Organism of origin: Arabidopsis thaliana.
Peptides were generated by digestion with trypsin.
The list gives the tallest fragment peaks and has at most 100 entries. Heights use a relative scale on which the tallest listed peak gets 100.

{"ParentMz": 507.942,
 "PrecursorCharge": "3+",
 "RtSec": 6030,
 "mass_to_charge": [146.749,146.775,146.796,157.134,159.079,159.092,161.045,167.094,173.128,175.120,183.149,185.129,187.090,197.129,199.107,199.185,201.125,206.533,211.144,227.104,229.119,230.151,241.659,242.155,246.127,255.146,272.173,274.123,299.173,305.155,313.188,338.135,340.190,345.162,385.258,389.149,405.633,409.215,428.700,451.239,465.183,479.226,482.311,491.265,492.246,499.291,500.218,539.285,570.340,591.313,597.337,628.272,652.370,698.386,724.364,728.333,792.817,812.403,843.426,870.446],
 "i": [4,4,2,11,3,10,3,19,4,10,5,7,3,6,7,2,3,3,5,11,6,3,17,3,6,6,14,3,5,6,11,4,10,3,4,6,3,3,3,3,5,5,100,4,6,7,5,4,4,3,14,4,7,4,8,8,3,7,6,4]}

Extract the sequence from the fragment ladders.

With m/z 507.942 and charge 3+, the precursor has a neutral mass of 1520.804 Da.

Stepping through the y ions from the C-terminus, beginning from water plus a proton (19.018):
y1 175.120: +156.102 = R
y2 272.173: +97.053 = P
y3 385.258: +113.085 = L/I
y4 482.311: +97.053 = P
y5 597.337: +115.026 = D
y7 870.446: +273.109 = a gap that may be C(+57.02) + L/I, or S + W (this step gives no order)
MH+ exceeds the last y ion by 651.37, corresponding to an unresolved gap

Series: b; read from: N-terminus; start: a proton (1.007):
b2 185.129: +184.122 = a gap that may be A + L/I (this step gives no order)
b3 313.188: +128.059 = Q
b5 539.285: +226.097 = a gap that may be E + P (this step gives no order)
b6 652.370: +113.085 = L/I
b7 812.403: +160.033 = C(+57.02)

b 812.403 plus y 597.337 differs from the neutral mass plus two protons by 113.08 = L/I

The steps fix <184.122>Q<226.097>LC[Carbamidomethyl]LDPLPR, where a mass stands for residues that they leave open. Leu and Ile weigh the same, so both are written L.

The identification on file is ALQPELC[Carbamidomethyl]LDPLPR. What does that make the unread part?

184.122 Da is AL, whose residues add up to 184.121.
226.097 Da is PE, whose residues add up to 226.095.
The peptide's calculated mass is 1520.802 Da.

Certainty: confident
Ion assignments:
y1: 175.12
y2: 272.17
y3: 385.26
y4: 482.31
y4(2+): 241.66
y5: 597.34
y5(2+): 299.17
y7: 870.45
b2: 185.13
b3: 313.19
b5: 539.29
b6: 652.37
b7: 812.40
y2-17: 255.15
a2: 157.13
internal-PL-28: 183.15
internal-PE-28: 199.11
internal-LD-28: 201.13
internal-PL: 211.14
internal-PE: 227.10
internal-LD: 229.12
internal-LC[Carbamidomethyl]-28: 246.13
internal-LC[Carbamidomethyl]: 274.12
internal-PEL: 340.19
internal-C[Carbamidomethyl]LD: 389.15
internal-PELC[Carbamidomethyl]: 500.22
internal-PELC[Carbamidomethyl]LD: 728.33